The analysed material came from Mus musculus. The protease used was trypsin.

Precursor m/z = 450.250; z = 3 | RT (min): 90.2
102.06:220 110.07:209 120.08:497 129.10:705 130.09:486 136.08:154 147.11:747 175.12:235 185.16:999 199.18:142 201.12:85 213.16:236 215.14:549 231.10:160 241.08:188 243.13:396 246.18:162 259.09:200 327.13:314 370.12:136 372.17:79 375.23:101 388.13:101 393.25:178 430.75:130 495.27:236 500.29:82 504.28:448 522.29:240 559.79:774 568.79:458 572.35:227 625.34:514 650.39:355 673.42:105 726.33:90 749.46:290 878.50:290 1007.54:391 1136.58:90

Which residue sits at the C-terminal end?
It is lysine (K).

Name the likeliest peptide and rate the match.
VLEEEVKEFVK
Estimated confidence: near certain
Next best: none in contention

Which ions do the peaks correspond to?
147.11: y1
246.18: y2
393.25: y3
522.29: y4
650.39: y5
749.46: y6
375.23: y6++
878.50: y7
1007.54: y8
504.28: y8++
1136.58: y9
568.79: y9++
625.34: y10++
213.16: b2
129.10: y1-H2O
130.09: y1-NH3
430.75: y7-H2O++
495.27: y8-H2O++
559.79: y9-H2O++
185.16: a2
215.14: internal-LE-CO
231.10: internal-EE-CO
241.08: internal-EE-H2O
243.13: internal-LE
259.09: internal-EE
370.12: internal-EEE-H2O
372.17: internal-LEE
388.13: internal-EEE
102.06: immonium E
120.08: immonium F

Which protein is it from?
Rho GTPase-activating protein 25 (Arhgap25, Q8BYW1), residues 627 to 637.

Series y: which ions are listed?
y1, y2, y3, y4, y5, y6, y7, y8, y9 and y10.

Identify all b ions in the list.
b2.

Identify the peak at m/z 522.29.
The m/z 522.29 peak is y4, meaning the last 4 residues (EFVK), charge 1+.